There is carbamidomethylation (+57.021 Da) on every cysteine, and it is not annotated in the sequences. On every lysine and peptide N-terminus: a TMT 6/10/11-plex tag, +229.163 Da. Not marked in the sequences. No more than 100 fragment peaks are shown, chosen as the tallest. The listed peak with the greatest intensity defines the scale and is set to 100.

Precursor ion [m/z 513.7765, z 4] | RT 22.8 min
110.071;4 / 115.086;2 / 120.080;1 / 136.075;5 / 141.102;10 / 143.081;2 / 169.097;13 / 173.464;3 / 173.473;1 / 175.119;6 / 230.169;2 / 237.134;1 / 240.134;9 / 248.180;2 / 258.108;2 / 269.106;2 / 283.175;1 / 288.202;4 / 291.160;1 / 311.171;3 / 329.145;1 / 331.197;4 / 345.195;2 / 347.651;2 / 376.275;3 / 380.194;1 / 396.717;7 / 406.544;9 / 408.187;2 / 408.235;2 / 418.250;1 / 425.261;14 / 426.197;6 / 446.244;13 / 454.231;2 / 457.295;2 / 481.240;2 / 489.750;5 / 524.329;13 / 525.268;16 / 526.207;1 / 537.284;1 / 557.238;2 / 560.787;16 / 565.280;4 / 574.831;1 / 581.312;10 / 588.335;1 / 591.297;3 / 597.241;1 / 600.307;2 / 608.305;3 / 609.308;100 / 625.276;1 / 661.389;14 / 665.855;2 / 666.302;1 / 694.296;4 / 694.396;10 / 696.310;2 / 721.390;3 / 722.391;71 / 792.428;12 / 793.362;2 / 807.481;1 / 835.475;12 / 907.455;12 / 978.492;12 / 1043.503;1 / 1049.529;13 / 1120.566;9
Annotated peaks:
175.12 → y1 +R
288.20 → y2 +L
425.26 → y3 +H
524.33 → y4 +V
661.39 → y5 +H
331.20 → y5++
792.43 → y6 +M
396.72 → y6++
907.46 → y7 +D
454.23 → y7++
978.49 → y8 +A
489.75 → y8++
1049.53 → y9 +A
525.27 → y9++
1120.57 → y10 +A
560.79 → y10++
406.54 → y11+++ +P
665.86 → y12++ +L
345.20 → b1 +D
446.24 → b2 +T
609.31 → b3 +Y
722.39 → b4 +I
835.48 → b5 +L
408.24 → y3-NH3
481.24 → y8-NH3++
600.31 → y11-H2O++
591.30 → b3-H2O
418.25 → a2
581.31 → a3
694.40 → a4
807.48 → a5
115.09 → int AA-CO
141.10 → int PA-CO
143.08 → int AA
169.10 → int PA
237.13 → int HV
240.13 → int PAA
258.11 → int AAD
269.11 → int MH
311.17 → int PAAA
329.15 → int AAAD
426.20 → int PAAAD
557.24 → int PAAADM
110.07 → immonium H
136.08 → immonium Y
230.17 → cleaved tag
Proposed peptide: DTYILPAAADMHVHLR, probability 0.99
Precursor error: -2.7 ppm
Share of listed intensity explained: 91%
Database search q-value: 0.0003
Protein: dihydroorotase (CTHT_0063400, G0SED9)
Residues: 5-20
Organism: Chaetomium thermophilum
Neutral mass: 2051.077 Da
Residues whose order the peaks leave open: none

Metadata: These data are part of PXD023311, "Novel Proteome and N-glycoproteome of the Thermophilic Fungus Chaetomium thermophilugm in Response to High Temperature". Derived from Thermochaetoides thermophila. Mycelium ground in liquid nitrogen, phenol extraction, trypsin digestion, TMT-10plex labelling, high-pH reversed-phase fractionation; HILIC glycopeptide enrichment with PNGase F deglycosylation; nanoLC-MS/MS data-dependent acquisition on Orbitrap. Recorded for this sample: strain: CGMCC 3.17990; material: mycelium; medium: CCM medium; time: 3 days growth; temperature: 30, 50 and 55 °C mixed in one TMT set; fraction: 6. Enzyme used for proteolysis: trypsin. Run on Q Exactive Plus, fragmented with HCD.